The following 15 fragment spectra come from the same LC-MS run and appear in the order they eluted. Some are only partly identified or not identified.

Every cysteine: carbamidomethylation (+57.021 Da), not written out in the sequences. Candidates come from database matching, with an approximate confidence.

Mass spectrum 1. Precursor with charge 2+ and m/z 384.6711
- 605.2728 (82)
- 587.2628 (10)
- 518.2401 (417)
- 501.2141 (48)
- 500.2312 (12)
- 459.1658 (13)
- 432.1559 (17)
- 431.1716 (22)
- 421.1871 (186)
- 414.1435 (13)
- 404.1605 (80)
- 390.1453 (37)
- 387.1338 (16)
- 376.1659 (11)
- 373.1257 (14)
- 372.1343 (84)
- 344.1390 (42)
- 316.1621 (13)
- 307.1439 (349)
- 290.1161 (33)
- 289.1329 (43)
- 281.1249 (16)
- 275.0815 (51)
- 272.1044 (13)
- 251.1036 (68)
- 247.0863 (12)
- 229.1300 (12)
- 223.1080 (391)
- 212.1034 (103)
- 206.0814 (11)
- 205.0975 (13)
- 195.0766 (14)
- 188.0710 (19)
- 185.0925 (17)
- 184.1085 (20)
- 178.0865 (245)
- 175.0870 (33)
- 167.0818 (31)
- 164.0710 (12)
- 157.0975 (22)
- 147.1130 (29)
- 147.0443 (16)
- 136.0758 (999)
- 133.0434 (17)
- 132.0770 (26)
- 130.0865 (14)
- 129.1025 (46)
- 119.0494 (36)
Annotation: no assignments
ID: unassigned

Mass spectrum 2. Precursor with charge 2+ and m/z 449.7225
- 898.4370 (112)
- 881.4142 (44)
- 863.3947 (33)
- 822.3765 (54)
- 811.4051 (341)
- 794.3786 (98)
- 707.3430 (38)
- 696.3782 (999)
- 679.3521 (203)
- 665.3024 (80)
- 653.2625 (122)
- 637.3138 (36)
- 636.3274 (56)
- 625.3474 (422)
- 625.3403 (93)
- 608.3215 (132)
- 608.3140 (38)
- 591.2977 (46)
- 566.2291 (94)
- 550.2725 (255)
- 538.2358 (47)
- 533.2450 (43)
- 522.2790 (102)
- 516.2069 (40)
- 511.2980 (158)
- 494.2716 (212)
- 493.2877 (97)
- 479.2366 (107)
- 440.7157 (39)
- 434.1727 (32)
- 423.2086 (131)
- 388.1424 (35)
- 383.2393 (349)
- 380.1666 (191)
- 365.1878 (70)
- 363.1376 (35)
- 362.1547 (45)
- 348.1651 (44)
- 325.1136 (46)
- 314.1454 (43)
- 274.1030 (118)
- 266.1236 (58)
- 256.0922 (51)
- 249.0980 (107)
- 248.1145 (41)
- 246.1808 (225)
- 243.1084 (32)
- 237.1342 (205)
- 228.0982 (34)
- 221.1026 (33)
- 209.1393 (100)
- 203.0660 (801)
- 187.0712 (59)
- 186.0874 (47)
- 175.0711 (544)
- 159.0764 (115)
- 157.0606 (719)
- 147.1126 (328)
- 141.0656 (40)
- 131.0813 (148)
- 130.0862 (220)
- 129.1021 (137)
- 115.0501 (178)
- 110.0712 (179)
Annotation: no assignments
ID: no reliable match

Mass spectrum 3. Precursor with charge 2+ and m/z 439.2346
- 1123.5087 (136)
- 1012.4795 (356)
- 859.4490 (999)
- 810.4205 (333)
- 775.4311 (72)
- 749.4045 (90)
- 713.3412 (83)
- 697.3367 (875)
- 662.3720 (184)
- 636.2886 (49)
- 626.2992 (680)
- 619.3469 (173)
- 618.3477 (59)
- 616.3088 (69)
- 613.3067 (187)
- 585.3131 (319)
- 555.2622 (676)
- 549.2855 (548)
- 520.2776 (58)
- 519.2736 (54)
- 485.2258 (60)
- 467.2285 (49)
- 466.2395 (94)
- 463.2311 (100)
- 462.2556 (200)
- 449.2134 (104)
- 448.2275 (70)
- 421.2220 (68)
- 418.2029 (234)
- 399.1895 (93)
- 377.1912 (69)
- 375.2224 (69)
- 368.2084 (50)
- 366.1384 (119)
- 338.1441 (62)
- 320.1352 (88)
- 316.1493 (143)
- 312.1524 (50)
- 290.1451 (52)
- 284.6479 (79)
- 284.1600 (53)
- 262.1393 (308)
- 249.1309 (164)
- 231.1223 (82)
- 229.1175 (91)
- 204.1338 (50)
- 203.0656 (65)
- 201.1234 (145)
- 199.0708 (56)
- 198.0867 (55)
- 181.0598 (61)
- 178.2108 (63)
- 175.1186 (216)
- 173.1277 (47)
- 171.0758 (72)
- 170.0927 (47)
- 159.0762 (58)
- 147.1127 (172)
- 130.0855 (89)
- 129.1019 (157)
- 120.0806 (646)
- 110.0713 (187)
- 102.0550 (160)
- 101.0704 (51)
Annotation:
y1: 147.1127
y2: 262.1393
y3: 375.2224
y4: 462.2556
y5: 549.2855
y6: 662.3720
y7: 749.4045
y1-H2O: 129.1019
y1-NH3: 130.0855
b2-H2O: 198.0867
b2-NH3: 199.0708
b3-NH3: 312.1524
b4-NH3: 399.1895
b7-H2O: 713.3412
a1: 101.0704
ID: QSLSSIDK
Reliability: 0.99
Share of listed intensity explained: 20%

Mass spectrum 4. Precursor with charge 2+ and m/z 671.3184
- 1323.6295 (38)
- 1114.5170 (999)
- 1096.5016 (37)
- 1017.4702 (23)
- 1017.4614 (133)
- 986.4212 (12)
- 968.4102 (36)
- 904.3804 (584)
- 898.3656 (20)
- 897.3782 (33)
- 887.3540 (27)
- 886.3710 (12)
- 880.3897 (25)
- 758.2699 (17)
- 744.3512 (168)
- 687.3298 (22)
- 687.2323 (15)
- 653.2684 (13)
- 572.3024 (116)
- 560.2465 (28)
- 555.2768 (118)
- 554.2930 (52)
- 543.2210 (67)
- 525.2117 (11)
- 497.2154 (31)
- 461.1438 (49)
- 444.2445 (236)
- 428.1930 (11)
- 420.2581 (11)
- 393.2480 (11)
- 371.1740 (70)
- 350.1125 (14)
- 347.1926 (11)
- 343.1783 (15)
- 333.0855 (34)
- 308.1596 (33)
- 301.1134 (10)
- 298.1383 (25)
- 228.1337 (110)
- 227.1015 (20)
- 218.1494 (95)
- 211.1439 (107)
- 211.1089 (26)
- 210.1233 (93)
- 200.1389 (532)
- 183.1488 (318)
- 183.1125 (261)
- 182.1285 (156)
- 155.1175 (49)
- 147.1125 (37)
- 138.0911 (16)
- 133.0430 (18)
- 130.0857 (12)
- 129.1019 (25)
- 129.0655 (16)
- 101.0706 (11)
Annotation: no assignments
ID: no confident match

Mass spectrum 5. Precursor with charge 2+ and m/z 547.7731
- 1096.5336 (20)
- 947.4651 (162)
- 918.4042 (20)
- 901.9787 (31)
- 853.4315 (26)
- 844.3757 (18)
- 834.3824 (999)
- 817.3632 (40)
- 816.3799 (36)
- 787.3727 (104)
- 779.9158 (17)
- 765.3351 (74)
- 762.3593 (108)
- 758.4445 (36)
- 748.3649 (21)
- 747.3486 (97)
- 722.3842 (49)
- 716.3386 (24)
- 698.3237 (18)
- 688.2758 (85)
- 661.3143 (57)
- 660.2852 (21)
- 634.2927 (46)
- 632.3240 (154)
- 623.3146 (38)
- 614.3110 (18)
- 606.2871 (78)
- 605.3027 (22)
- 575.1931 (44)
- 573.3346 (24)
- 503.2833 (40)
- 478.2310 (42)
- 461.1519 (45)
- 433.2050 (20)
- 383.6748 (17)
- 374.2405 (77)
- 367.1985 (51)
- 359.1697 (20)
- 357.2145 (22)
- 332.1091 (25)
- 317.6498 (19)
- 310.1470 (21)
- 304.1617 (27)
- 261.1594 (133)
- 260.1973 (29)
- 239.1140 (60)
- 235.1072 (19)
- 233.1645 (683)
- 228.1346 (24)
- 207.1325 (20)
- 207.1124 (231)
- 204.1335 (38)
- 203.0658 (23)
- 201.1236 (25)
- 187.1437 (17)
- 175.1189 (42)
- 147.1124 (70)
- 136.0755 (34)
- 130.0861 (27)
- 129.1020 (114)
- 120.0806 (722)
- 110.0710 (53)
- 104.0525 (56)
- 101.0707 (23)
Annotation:
y1: 147.1124
y2: 260.1973
y3: 374.2405
y4: 503.2833
y5: 632.3240
y6: 747.3486
y7: 834.3824
y8: 947.4651
b2: 261.1594
y1-H2O: 129.1020
y1-NH3: 130.0861
y3-NH3: 357.2145
y5-H2O: 614.3110
y7-H2O: 816.3799
y7-NH3: 817.3632
a2: 233.1645
int. LS: 201.1236
int. SD: 203.0658
int. NL: 228.1346
int. SDE: 332.1091
int. SDEE: 461.1519
imm. F: 120.0806
ID: FLSDEENLK
Reliability: 0.99
Share of listed intensity explained: 67%

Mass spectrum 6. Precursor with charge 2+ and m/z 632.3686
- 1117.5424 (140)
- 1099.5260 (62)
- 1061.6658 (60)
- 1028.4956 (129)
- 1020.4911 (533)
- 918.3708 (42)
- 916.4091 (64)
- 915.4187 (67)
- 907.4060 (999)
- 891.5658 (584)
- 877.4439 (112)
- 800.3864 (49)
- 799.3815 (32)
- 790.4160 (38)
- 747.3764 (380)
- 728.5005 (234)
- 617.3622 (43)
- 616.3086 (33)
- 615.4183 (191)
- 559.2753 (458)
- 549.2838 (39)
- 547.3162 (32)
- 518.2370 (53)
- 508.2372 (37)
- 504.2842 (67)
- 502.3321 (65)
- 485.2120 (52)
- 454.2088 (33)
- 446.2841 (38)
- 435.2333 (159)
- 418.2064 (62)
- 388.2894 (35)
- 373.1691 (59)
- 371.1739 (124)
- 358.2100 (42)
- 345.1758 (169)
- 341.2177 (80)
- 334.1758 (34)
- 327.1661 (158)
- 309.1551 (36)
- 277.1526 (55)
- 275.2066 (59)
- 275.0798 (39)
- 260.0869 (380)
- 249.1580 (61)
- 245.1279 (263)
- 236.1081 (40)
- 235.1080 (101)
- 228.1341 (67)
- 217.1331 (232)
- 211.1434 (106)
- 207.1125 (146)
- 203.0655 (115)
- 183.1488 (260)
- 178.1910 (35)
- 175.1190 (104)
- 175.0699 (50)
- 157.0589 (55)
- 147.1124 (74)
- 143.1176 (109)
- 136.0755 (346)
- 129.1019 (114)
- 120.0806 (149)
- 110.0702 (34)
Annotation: no assignments
ID: no confident match
Part of the spectrum fits: FPICNPTPYR, charge 2, m/z 632.81; its peaks: y1 175.1190, b2 245.1279, b3 358.2100, y3 435.2333, y6 747.3764, y7 907.4060, y8 1020.4911, y9 1117.5424

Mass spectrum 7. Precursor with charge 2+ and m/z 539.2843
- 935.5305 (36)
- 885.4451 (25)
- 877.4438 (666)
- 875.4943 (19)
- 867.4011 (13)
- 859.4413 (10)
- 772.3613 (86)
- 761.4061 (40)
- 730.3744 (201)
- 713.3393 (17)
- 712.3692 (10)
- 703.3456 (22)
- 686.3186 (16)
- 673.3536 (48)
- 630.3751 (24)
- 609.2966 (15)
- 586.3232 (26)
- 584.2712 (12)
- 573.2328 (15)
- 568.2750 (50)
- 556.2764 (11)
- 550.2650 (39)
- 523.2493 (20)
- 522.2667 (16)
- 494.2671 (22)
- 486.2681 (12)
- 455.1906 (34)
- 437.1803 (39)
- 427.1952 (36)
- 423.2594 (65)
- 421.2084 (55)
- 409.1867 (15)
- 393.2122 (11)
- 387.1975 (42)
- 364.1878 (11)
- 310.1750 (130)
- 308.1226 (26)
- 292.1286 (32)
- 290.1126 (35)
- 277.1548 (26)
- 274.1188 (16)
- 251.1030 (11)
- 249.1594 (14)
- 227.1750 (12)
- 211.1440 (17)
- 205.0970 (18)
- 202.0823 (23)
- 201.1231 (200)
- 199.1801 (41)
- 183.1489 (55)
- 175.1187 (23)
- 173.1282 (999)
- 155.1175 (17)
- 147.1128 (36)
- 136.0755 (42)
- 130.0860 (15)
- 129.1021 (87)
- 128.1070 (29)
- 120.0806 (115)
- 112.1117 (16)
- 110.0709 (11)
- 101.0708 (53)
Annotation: no assignments
ID: unidentified

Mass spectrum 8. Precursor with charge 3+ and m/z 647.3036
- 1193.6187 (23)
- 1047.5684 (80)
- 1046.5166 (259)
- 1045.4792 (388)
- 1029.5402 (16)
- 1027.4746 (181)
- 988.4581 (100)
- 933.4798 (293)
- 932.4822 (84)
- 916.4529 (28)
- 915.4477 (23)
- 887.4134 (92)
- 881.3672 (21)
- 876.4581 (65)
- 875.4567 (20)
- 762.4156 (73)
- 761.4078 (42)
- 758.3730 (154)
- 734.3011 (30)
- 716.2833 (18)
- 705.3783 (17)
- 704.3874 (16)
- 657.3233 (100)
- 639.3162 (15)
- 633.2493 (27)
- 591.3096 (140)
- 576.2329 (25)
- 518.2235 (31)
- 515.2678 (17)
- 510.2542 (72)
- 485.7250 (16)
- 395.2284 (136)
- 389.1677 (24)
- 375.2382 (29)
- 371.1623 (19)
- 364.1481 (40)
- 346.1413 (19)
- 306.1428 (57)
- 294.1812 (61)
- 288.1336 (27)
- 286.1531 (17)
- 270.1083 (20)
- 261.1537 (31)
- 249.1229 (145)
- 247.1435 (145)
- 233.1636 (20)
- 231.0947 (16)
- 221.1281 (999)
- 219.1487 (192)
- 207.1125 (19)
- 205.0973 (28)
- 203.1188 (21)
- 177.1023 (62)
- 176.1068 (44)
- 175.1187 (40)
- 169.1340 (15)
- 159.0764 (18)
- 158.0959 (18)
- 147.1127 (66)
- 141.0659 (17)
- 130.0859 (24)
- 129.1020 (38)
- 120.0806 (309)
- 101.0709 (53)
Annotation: no assignments
ID: none found

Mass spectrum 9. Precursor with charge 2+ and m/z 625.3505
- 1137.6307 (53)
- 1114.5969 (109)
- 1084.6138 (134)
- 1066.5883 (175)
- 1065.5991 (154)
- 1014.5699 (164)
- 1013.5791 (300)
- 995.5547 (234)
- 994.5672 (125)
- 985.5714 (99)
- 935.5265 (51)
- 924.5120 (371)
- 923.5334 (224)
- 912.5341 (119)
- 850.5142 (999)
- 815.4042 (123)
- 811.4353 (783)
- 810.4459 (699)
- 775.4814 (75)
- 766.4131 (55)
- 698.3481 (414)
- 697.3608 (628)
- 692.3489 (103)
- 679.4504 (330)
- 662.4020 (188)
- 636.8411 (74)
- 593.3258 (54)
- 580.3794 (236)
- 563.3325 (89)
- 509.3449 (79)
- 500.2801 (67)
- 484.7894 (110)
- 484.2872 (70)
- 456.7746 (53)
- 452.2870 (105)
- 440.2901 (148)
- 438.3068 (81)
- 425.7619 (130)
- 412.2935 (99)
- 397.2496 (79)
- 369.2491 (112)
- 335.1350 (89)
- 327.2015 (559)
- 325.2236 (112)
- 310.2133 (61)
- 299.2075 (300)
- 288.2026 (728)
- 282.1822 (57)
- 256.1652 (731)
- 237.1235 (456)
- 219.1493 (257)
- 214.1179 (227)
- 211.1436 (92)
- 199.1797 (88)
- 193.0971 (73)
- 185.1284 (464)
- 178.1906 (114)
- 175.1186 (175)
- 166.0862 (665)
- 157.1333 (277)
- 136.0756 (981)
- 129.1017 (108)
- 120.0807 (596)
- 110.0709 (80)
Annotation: no assignments
ID: unidentified

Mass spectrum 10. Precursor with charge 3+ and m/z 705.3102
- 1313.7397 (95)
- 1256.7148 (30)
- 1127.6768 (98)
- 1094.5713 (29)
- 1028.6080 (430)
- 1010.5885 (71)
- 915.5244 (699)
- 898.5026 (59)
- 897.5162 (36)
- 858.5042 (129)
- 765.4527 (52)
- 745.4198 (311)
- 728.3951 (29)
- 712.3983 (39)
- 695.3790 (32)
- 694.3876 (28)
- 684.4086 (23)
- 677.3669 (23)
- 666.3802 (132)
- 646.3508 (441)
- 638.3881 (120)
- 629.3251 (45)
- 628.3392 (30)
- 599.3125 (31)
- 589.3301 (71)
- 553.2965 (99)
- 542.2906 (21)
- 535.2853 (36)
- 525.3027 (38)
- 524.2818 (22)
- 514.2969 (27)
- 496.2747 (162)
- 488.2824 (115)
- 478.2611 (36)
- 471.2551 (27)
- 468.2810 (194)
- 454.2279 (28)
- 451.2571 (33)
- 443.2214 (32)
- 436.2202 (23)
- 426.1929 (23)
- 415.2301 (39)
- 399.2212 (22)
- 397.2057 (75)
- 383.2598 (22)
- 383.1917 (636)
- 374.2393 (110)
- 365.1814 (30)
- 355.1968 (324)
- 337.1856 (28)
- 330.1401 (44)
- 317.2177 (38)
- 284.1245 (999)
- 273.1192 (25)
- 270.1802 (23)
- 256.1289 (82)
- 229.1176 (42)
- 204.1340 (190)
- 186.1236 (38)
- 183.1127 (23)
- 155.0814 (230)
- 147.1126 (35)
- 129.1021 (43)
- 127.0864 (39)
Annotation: no assignments
ID: none found

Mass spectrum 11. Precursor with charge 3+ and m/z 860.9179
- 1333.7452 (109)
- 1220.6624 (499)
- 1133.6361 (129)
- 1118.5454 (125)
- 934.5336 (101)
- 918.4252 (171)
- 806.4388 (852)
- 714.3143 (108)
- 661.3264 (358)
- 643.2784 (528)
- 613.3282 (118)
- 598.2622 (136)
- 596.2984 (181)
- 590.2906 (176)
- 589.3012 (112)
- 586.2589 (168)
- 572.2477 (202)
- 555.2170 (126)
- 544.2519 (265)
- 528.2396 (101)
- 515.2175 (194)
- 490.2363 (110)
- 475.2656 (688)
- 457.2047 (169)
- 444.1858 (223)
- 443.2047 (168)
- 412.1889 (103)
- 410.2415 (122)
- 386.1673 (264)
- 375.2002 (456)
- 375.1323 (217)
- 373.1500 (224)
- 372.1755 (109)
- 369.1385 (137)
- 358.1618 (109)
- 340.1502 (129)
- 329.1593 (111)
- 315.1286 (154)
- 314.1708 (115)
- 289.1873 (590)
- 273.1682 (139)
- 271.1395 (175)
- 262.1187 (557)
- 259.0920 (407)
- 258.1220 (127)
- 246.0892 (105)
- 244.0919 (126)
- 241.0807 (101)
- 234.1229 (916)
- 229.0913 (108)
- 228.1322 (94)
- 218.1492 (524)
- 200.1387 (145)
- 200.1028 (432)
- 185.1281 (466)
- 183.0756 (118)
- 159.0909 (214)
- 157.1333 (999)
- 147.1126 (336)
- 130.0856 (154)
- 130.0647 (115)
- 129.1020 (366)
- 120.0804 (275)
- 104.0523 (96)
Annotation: no assignments
ID: no peptide assigned

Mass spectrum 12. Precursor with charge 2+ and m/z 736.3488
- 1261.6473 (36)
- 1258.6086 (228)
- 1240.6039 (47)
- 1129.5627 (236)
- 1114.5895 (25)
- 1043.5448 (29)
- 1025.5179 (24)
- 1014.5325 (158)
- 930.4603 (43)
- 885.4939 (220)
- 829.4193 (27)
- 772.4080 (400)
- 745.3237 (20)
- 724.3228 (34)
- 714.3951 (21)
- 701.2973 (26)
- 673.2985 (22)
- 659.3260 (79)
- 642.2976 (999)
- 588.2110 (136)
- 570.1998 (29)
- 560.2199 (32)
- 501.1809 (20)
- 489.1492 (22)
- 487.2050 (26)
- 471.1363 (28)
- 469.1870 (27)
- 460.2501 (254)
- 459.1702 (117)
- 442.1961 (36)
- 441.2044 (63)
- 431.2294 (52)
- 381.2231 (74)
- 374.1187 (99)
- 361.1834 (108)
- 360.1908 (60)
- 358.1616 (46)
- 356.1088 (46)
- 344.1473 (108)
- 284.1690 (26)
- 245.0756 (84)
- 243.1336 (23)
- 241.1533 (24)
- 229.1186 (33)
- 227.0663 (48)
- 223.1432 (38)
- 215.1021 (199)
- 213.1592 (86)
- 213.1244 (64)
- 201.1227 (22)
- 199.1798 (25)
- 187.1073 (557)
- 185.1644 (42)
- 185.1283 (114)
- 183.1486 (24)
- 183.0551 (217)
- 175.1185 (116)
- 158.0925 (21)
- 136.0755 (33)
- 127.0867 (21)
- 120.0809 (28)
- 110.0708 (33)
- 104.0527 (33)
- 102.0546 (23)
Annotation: no assignments
ID: none found

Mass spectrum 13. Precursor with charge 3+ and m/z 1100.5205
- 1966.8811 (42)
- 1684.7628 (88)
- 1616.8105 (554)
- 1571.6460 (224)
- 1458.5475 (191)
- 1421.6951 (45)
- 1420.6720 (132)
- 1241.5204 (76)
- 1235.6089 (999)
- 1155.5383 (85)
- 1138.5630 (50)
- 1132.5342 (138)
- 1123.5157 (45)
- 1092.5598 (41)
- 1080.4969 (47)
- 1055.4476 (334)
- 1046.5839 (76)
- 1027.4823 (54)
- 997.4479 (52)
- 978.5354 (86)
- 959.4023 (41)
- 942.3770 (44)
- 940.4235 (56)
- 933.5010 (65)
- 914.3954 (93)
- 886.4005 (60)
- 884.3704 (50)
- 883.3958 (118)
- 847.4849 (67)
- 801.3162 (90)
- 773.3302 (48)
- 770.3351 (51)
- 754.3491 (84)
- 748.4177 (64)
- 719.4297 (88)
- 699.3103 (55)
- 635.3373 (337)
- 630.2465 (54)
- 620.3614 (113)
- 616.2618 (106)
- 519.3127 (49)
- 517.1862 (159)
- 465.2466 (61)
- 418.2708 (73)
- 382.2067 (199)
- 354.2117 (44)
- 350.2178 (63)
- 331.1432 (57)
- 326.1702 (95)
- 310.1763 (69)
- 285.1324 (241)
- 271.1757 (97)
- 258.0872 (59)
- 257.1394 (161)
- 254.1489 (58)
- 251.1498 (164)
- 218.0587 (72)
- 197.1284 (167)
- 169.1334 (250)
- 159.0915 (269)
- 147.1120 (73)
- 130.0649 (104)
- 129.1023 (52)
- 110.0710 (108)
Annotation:
y1: 147.1120
y4: 418.2708
y5: 519.3127
y6: 620.3614
y7: 719.4297
y8: 847.4849
b2: 251.1498
b3: 350.2178
b4: 465.2466
b7: 754.3491
b8: 883.3958
b9: 940.4235
b10: 1055.4476
b11: 1241.5204
b14: 1571.6460
b15: 1684.7628
y1-H2O: 129.1023
int. PVG: 254.1489
int. CGL: 331.1432
int. PVGQ: 382.2067
imm. H: 110.0710
imm. W: 159.0915
ID: LHVDTGMEGDWCGLIPVGQP[Oxidation]CNQVTTTGLK
Reliability: 0.50
Lower-ranked matches: LHVDTGMEGDWCGLIP[Oxidation]VGQPCNQVTTTGLK (prob. 0.45)

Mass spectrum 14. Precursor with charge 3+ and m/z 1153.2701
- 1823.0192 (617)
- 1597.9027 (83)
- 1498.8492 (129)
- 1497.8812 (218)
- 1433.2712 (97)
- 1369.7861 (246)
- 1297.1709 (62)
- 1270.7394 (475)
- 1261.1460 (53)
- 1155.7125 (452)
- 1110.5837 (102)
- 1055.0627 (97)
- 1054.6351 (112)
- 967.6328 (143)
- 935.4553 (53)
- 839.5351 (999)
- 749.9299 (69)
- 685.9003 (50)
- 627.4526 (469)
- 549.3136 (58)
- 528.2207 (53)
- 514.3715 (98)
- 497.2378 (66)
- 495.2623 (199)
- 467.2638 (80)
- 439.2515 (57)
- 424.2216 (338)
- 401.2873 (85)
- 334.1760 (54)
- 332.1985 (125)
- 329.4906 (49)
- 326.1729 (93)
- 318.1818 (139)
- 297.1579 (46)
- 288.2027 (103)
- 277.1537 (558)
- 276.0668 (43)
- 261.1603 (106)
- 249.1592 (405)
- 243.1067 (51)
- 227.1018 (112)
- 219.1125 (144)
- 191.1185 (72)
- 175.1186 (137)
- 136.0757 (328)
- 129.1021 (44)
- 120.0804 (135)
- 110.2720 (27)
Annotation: no assignments
ID: not identified

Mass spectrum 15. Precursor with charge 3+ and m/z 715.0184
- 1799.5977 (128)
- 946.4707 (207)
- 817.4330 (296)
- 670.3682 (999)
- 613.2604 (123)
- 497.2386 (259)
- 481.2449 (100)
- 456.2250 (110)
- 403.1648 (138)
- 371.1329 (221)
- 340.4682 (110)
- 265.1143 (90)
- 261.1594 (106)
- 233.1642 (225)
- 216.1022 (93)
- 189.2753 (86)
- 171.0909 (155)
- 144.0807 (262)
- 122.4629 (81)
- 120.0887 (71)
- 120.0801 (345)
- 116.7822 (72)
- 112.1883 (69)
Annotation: no assignments
ID: no confident match

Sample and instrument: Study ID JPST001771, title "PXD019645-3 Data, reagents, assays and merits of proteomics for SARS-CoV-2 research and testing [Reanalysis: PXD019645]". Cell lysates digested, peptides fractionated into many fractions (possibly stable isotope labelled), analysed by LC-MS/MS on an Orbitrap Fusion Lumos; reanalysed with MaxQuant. Sample details: material: cells. Enzyme used for proteolysis: trypsin. What were the spectra measured on? Orbitrap Fusion Lumos.